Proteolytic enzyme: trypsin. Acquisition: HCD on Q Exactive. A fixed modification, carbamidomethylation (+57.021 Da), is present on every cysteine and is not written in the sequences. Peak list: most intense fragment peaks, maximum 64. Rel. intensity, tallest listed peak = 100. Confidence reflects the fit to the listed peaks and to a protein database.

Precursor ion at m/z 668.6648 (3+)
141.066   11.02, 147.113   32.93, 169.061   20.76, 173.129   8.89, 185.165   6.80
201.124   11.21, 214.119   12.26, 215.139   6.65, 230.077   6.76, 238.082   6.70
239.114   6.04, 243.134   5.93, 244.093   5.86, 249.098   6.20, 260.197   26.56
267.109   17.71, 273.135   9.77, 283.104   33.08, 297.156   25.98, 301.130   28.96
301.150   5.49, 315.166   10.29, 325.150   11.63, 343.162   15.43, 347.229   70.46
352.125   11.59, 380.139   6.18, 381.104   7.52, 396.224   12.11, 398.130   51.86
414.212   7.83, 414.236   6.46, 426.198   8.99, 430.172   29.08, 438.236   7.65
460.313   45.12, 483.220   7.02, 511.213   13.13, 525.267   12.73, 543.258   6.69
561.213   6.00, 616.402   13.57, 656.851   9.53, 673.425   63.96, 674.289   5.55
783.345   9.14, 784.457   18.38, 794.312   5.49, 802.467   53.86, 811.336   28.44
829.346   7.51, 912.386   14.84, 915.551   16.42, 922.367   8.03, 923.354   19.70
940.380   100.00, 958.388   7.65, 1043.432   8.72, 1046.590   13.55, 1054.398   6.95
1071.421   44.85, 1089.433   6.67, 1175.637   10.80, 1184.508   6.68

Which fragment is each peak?
147.113 = y1, 169.061 = b2-H2O, 173.129 = internal IS-CO, 201.124 = internal IS, 214.119 = internal GGV, 215.139 = internal IE-CO, 230.077 = internal ND, 239.114 = internal HE-CO, 243.134 = internal IE, 244.093 = internal EGG, 249.098 = internal HE-H2O, 260.197 = y2, 267.109 = internal HE, 273.135 = internal YH-CO, 283.104 = b3-H2O, 301.130 = internal YH, 343.162 = internal NDL, 347.229 = y3, 398.130 = b4-H2O, 414.212 = internal LYH, 430.172 = internal YHE, 460.313 = y4, 511.213 = b5-H2O, 543.258 = internal LYHE, 561.213 = internal YHEM, 616.402 = y6, 656.851 = y12++, 673.425 = y7, 784.457 = y8-H2O, 802.467 = y8, 811.336 = b7-H2O, 829.346 = b7, 915.551 = y9, 940.380 = b8-H2O, 958.388 = b8, 1046.590 = y10, 1071.421 = b9-H2O, 1089.433 = b9, 1175.637 = y11, 1184.508 = b10-H2O

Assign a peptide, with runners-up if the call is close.
EGNDLYHEMIEGGVISLK (confidence 99%)

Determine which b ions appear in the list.
b7, b8 and b9.

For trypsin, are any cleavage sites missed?
There are none.